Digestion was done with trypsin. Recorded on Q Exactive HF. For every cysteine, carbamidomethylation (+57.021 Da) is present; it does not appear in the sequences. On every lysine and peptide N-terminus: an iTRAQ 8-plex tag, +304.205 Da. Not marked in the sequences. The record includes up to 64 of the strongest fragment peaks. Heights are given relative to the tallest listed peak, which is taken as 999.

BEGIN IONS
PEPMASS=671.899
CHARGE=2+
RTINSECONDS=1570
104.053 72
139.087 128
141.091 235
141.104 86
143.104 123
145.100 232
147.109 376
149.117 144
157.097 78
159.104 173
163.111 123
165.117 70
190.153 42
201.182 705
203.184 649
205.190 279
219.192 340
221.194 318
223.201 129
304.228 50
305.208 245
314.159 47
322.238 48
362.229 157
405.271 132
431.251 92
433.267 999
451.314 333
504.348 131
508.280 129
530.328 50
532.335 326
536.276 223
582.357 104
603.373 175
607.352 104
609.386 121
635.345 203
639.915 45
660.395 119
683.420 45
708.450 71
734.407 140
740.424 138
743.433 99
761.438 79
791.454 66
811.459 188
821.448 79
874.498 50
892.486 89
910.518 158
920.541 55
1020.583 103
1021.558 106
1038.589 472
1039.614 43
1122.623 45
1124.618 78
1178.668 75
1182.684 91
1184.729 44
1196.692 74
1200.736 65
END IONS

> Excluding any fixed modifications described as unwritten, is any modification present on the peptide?
None.

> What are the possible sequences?
QVAGTMK (confidence 0.99)

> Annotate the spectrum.
* 451.314 = y1
* 582.357 = y2
* 740.424 = y4
* 811.459 = y5
* 910.518 = y6
* 433.267 = b1
* 532.335 = b2
* 603.373 = b3
* 660.395 = b4
* 761.438 = b5
* 892.486 = b6
* 743.433 = b5-H2O
* 405.271 = a1
* 504.348 = a2
* 104.053 = imm M
* 305.208 = cleaved tag

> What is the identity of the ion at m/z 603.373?
m/z 603.373 is due to b3, that is, the first 3 residues (QVA), charge 1+.

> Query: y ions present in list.
y1, y2, y4, y5 and y6.

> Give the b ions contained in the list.
b1, b2, b3, b4, b5 and b6.

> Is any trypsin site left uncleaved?
None present.